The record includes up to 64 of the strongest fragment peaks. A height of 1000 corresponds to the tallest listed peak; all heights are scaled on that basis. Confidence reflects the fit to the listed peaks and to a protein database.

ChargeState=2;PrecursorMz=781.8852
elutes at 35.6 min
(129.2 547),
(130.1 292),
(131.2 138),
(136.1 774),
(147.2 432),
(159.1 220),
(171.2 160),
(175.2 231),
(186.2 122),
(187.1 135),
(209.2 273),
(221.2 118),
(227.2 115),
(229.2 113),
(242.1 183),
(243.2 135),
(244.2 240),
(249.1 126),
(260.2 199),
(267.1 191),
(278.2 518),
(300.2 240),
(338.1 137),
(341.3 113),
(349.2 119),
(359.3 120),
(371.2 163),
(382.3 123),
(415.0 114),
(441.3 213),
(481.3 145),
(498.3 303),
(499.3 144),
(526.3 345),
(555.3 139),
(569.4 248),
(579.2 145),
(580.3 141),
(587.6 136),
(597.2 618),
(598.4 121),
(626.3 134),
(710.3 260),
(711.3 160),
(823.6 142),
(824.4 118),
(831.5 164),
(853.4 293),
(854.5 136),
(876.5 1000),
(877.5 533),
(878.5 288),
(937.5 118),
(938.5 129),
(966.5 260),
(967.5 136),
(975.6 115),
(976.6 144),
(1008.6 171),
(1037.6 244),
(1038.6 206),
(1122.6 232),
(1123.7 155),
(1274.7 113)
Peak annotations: y1+ 147.2, y2+ 278.2, y3+ 441.3, y4+ 555.3, y5+ 626.3, y7+ 853.4, y8+ 966.5, y9+ 1037.6, b2+ 159.1, b3+ 260.2, b5+ 526.3, b6+ 597.2, b7+ 710.3, b8+ 823.6, b9+ 937.5, b10+ 1008.6, b11+ 1122.6, y1-H2O+ 129.2, b3-H2O+ 242.1, b4-H2O+ 371.2, b6-H2O+ 579.2, a5+ 498.3, a6+ 569.4, imm(Y) 136.1, b6+ isotope 598.4, y7+ isotope 854.5, y8+ isotope 967.5, y9+ isotope 1038.6, b11+ isotope 1123.7
Interpretation: SATEHAILNANYMK (90%)
Modified residues: none
Molecular formula: C67H107N19O22S
Theoretical neutral mass: 1561.7559 Da
Residues the ladder does not order: S1-A2, E4-H5

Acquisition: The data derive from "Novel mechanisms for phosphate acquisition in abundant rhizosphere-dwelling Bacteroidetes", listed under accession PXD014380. organism=Flavobacterium sp. 316. Conditions of this sample: strain: DSM2064 (UW101); treatment: phosphate replete; dose: 1.4 mM KH2PO4; medium: Minimal A medium with glucose. Protein cleavage by trypsin. Instrument: Orbitrap Fusion ETD. Low-resolution MS/MS; allow 0.5 m/z on fragment masses.